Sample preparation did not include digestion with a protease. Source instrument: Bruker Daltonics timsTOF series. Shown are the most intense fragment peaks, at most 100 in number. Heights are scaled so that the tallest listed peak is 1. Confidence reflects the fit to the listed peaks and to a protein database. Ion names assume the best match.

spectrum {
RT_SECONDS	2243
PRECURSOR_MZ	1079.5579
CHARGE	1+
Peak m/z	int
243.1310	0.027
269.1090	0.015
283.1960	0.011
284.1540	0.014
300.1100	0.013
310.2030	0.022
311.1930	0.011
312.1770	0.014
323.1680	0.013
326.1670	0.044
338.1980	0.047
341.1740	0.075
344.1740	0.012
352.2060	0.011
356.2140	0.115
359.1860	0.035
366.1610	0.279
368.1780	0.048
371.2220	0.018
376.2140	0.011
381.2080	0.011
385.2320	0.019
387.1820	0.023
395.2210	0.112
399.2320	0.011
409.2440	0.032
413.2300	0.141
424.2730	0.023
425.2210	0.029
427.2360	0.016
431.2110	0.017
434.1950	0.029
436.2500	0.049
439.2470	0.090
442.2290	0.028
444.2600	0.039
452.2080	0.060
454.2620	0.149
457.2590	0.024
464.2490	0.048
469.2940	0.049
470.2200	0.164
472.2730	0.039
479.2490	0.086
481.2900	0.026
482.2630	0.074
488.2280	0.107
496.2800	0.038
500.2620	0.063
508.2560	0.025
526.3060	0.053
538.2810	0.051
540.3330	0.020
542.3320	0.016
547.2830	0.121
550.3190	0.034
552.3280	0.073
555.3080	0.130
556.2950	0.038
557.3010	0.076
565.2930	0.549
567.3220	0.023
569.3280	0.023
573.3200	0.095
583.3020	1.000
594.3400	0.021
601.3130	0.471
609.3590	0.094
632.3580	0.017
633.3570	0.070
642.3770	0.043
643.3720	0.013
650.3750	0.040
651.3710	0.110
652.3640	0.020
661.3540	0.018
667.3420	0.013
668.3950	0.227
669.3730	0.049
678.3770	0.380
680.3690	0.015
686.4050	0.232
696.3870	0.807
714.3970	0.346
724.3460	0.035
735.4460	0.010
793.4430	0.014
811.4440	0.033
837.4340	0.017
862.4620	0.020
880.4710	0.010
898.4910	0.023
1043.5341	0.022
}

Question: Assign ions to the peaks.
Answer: b2 243.1310, y2 269.1090, b3 356.2140, int IGST 359.1860, y3 366.1610, int LIGS 371.2220, b4 413.2300, a5 472.2730, y4 479.2490, b5-18 482.2630, b5 500.2620, a6 573.3200, b6-18 583.3020, b6 601.3130, a7 686.4050, b7-18 696.3870, b7 714.3970, y7 724.3460, b8-18 793.4430, b8 811.4440, y8 837.4340, b9-18 880.4710, b9 898.4910

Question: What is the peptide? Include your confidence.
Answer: ELIGSTIPSY
Reliability: confident
Alternative assignments: none

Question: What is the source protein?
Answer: Claspin (CLSPN, Q9HAW4), residues 777 to 786.

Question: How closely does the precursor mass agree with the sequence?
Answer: Since the calculated m/z is 1079.5619, the error works out to -3.7 ppm.